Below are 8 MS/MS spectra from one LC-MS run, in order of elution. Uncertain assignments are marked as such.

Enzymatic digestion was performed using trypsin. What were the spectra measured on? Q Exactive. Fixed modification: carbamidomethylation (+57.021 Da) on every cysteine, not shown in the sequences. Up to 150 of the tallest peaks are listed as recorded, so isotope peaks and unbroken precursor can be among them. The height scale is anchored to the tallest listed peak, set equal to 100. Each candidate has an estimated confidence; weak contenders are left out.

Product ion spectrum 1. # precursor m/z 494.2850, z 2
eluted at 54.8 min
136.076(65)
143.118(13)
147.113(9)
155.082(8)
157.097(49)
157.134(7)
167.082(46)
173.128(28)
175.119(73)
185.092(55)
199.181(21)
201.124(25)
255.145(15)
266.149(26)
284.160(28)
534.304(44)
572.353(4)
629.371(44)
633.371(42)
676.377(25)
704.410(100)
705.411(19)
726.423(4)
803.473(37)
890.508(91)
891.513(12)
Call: PSVAVYVPR - confident, 99%
PTMs: none | Bonds covered: 6 of 8 | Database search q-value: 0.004 | Residues the ladder does not order: Y6-P8
Ions assigned: 136.076 -> imm(Y), 157.097 -> a2, 167.082 -> b2-H2O, 175.119 -> y1, 185.092 -> b2, 255.145 -> y2-NH3, 266.149 -> b3-H2O, 284.160 -> b3, 534.304 -> y4, 633.371 -> y5, 704.410 -> y6, 705.411 -> y6 M+1, 803.473 -> y7, 890.508 -> y8, 891.513 -> y8 M+1

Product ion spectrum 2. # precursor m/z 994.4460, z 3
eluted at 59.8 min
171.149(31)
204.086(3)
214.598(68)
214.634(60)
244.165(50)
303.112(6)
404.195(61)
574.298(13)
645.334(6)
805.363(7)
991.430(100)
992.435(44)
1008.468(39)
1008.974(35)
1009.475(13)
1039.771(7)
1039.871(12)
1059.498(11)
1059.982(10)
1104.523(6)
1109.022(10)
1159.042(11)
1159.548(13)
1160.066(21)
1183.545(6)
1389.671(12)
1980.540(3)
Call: VVSM(+15.99)LGQHDAEGFGGCTNIGECAAVCPK selected as M+1 - likely, 75%; alternatively VVSMLGQH(+15.99)DAEGFGGCTNIGECAAVCPK selected as M+1 - unlikely, 15%
Ions assigned, taking the likeliest candidate: 171.149 -> a2, 244.165 -> y2, 303.112 -> internal CAA, 404.195 -> y3, 574.298 -> y5, 645.334 -> y6, 805.363 -> y7, 991.430 -> y9, 992.435 -> y9 M+1, 1104.523 -> y10, 1183.545 -> b11

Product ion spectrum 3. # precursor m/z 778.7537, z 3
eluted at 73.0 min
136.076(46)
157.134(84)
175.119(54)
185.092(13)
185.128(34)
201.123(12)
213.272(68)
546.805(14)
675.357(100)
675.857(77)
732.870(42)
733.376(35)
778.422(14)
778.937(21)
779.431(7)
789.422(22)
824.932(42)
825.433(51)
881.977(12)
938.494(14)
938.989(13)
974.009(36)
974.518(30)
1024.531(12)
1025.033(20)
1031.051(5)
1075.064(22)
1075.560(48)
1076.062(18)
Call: AIVTANLALDAADRHWIPVER selected as M+3 - probable, 85%
PTMs: none | Bonds covered: 10 of 20 | Residues the ladder does not order: A1-I2, N6-L7, A11-D13, R14-E20
Ions assigned: 157.134 -> a2, 175.119 -> y1, 185.128 -> b2, 201.123 -> internal VT, 546.805 -> y8++, 675.357 -> y11++, 675.857 -> y11++ M+1, 732.870 -> y12++, 733.376 -> y12++ M+1, 789.422 -> y13++, 824.932 -> y14++, 825.433 -> y14++ M+1, 938.494 -> y16++, 938.989 -> y16++ M+1, 974.009 -> y17++, 974.518 -> y17++ M+1, 1024.531 -> y18++, 1025.033 -> y18++ M+1

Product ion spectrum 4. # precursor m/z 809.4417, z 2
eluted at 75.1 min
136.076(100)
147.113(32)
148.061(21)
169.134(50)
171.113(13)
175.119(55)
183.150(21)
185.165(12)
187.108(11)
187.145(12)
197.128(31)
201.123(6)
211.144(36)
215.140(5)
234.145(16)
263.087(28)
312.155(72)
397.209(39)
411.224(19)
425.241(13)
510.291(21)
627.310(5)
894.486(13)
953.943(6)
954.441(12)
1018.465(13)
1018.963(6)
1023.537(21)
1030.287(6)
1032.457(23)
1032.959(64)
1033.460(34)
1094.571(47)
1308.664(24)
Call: unidentified

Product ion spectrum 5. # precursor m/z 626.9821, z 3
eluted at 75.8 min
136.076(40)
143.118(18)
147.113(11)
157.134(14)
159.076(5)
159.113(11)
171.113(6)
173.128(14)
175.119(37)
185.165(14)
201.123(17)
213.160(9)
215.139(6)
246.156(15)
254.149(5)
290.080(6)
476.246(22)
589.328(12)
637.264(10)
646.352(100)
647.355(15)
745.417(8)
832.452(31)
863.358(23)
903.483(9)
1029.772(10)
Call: VTFCEPEIASVGLSE(+14.02)AR - probable, 85%
PTMs: methylation on E15 | Bonds covered: 11 of 16 | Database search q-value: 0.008 | Residues the ladder does not order: V1-T2, F3-E5, P6-E7, S14-E15
Ions assigned: 143.118 -> internal GL-CO, 159.076 -> internal AS, 171.113 -> internal GL, 173.128 -> a2, 175.119 -> y1, 201.123 -> b2, 246.156 -> y2, 290.080 -> internal CE, 476.246 -> y4, 589.328 -> y5, 637.264 -> b5, 646.352 -> y6, 647.355 -> y6 M+1, 745.417 -> y7, 832.452 -> y8, 863.358 -> b7, 903.483 -> y9

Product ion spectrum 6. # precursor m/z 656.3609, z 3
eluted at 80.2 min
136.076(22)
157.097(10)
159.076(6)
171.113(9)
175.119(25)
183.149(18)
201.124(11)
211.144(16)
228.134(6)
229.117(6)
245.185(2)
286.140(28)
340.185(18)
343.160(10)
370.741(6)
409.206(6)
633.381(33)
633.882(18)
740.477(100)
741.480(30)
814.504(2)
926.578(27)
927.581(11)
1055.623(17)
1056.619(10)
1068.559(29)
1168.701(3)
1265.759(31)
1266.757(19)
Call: no reliable match

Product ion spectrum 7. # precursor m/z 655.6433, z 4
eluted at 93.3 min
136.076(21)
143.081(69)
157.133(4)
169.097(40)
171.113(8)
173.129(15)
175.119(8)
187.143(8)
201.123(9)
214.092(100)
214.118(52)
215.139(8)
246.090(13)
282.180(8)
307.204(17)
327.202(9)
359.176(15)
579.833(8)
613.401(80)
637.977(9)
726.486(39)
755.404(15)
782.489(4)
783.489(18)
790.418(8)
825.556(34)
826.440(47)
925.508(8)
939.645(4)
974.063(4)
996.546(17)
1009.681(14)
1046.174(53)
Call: AAALNMIPTKTGAAQAVALVLPALKGK selected as M+1 - probable, 90%
PTMs: none | Bonds covered: 7 of 26 | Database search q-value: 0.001 | Residues the ladder does not order: N5-V17, A18-L19, P22-K27
Ions assigned: 143.081 -> b2, 169.097 -> internal PA, 171.113 -> internal AV, 214.118 -> b3, 246.090 -> internal NM, 282.180 -> internal LPA, 307.204 -> y6++, 327.202 -> b4, 359.176 -> internal LNM, 613.401 -> y6, 726.486 -> y7, 825.556 -> y8, 1009.681 -> y10

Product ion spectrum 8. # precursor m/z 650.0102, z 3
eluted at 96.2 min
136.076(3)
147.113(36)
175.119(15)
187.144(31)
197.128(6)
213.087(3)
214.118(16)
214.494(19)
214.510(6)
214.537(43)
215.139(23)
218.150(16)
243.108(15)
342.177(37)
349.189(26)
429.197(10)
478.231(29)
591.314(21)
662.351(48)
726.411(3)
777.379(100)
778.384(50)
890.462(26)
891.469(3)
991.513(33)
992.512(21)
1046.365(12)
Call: VNQIGSLTETLEAIEMAK selected as M+1 - probable, 90%
PTMs: none | Bonds covered: 8 of 17 | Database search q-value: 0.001 | Residues the ladder does not order: V1-N2, I4-E12
Ions assigned: 147.113 -> y1, 214.118 -> b2, 218.150 -> y2, 342.177 -> b3, 349.189 -> y3, 478.231 -> y4, 591.314 -> y5, 662.351 -> y6